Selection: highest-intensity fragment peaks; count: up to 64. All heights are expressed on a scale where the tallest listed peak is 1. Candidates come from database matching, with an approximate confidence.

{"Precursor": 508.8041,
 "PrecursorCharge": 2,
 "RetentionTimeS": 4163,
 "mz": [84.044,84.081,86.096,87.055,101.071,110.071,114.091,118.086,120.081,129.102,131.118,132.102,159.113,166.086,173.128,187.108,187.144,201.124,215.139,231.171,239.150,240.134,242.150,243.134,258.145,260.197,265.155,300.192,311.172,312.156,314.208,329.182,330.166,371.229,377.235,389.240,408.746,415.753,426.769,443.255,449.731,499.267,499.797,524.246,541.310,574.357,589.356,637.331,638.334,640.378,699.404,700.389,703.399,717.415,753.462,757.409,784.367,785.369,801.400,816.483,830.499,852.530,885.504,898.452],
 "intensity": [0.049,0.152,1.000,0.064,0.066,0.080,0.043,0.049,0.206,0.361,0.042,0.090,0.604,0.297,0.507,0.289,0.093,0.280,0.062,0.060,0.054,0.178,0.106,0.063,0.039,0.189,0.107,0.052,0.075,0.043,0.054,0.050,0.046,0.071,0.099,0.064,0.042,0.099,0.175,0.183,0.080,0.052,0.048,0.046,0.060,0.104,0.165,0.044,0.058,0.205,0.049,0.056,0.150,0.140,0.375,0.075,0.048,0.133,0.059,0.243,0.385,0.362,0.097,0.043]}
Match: SVLQSIEKI (99%)
Precursor error: +2.2 ppm
Intensity explained: 45%
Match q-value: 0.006
Protein match: Ligand-dependent nuclear receptor-interacting factor 1 (LRIF1, Q5T3J3)
Protein positions: 502-510
Taxon: Homo sapiens
Neutral mass: 1015.594 Da
Residues the ladder does not order: S1-V2, S5-I6
Fragment annotation: 84.044 [Imm-E-H2O] | 84.081 [Imm-K-NH3] | 86.096 [Imm-L/I] | 101.071 [Imm-Q] | 114.091 [y1-H2O] | 132.102 [y1] | 159.113 [a2] | 187.108 [b2] | 260.197 [y2] | 300.192 [b3] | 311.172 [int(LQS-H2O)] | 312.156 [int(SIE-H2O)] | 329.182 [int(LQS)] | 330.166 [int(SIE)] | 371.229 [y3-H2O] | 389.240 [y3] | 415.753 [y7^2] | 443.255 [b8^2] | 499.797 [prec-H2O^2] | 589.356 [y5] | 699.404 [y6-H2O] | 700.389 [y6-NH3] | 717.415 [y6] | 757.409 [b7] | 830.499 [y7] | 885.504 [b8]

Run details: The sample material stems from Homo sapiens. Experimental condition: run type: fraction series; strain: SK-N-MC expressing HLA-A*02:01; material: cells; health: Ewing sarcoma; treatment: interferon gamma; dose: 100 IU/mL; time: 24 h; extract: HLA class I peptides (bb7.2 immunoprecipitation); fraction: 5. Proteolytic digestion was not part of the sample preparation. Acquisition: HCD on Orbitrap Fusion.